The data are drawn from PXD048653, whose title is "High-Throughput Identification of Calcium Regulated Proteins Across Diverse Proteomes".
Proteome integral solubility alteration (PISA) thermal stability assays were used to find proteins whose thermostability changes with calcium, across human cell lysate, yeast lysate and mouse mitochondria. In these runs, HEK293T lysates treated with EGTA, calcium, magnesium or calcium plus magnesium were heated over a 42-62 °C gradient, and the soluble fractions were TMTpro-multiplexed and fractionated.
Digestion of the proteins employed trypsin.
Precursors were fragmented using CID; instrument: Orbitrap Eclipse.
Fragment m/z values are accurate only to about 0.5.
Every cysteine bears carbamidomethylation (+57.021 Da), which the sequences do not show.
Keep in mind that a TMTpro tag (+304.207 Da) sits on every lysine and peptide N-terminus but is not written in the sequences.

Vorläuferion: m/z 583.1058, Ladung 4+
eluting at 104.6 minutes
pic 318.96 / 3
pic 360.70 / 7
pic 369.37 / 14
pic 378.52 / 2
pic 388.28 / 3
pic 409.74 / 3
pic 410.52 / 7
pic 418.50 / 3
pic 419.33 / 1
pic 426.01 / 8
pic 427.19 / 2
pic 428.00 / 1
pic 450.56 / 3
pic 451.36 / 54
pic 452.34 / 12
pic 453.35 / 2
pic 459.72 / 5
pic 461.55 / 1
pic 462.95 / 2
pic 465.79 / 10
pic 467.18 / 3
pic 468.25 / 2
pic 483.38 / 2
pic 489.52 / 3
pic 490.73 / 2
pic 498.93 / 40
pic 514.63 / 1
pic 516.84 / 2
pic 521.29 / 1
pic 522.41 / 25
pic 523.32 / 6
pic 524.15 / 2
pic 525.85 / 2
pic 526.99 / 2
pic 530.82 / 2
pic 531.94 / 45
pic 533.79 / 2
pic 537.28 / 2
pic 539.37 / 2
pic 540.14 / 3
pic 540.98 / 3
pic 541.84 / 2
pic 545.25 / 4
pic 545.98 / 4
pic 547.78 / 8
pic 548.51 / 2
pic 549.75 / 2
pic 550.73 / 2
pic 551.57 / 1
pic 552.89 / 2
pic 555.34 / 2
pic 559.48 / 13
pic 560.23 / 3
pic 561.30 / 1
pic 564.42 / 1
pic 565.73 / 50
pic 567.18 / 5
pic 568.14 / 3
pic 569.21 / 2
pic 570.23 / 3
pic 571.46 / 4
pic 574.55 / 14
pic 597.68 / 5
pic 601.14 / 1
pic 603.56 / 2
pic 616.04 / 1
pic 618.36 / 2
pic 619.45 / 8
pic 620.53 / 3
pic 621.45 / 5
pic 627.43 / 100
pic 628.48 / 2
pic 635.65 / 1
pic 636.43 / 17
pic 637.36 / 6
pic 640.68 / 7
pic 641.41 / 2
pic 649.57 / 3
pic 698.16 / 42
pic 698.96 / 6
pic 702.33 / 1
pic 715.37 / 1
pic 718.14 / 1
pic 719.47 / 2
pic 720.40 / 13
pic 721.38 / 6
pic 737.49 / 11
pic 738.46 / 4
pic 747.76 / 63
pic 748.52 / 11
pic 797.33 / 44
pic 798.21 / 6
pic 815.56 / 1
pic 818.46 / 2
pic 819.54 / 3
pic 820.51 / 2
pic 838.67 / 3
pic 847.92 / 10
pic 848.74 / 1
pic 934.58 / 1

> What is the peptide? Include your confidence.
KIPNAFDVVTNAK (0.99)

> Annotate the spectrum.
451.36 y1+; 522.41 y2+; 636.43 y3+; 737.49 y4+; 525.85 y7++; 698.16 b7++; 747.76 b8++; 847.92 b10++; 619.45 y3-NH3+; 720.40 y4-NH3+; 819.54 y5-NH3+; 369.37 b1++ or y4++; 797.33 y12++ or b9++; 452.34 y1+ iso1; 523.32 y2+ iso1; 620.53 y3-NH3+ iso1; 637.36 y3+ iso1; 721.38 y4-NH3+ iso1; 820.51 y5-NH3+ iso1